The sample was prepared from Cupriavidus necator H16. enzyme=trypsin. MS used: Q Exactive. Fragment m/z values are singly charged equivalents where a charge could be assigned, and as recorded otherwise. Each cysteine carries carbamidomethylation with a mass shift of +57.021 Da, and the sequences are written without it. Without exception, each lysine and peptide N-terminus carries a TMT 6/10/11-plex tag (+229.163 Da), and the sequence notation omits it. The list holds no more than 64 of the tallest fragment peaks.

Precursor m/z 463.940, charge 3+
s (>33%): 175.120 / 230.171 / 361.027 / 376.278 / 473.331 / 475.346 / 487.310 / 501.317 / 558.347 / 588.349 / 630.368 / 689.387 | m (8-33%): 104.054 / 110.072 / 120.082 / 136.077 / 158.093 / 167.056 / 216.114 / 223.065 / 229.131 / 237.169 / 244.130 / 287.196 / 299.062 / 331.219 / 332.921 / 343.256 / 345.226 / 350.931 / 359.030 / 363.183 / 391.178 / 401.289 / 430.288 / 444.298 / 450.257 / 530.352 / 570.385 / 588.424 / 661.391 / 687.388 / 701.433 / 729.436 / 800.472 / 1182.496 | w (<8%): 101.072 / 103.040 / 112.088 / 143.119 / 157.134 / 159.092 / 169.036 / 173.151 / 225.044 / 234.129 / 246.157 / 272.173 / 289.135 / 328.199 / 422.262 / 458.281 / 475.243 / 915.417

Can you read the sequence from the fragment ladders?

The precursor appears at m/z 463.940 with charge 3+; its neutral mass is 1388.798 Da.

y fragments, read from the C-terminus, starting with one water and one proton (19.018):
y1 175.120: +156.102 = R
y2 246.157: +71.037 = A
y3 345.226: +99.069 = V
y4 444.298: +99.072 = V
y5 501.317: +57.019 = G
y6 588.349: +87.032 = S
y7 701.433: +113.084 = L/I
Taking the last y ion from MH+ leaves 688.37 = a gap (residues unknown)

Here is the b series, read from the N-terminus and starting from a proton (1.007):
b1 331.219: +330.212 = T with the terminal +229.16
b2 430.288: +99.069 = V
b3 487.310: +57.022 = G
b4 558.347: +71.037 = A
b5 689.387: +131.040 = M

The peptide comes out as TVGAMLSGVVAR, calculated mass 1388.801 Da. Caveat: nothing in these steps tells L from I.

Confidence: firm, 99%
Matched peaks:
175.120,y1
246.157,y2
345.226,y3
444.298,y4
501.317,y5
588.349,y6
701.433,y7
331.219,b1
430.288,b2
487.310,b3
558.347,b4
689.387,b5
158.093,y1-NH3
229.131,y2-NH3
328.199,y3-NH3
530.352,a4
661.391,a5
244.130,internal SGV
104.054,imm(M)
112.088,imm(R-NH3)
230.171,tag ion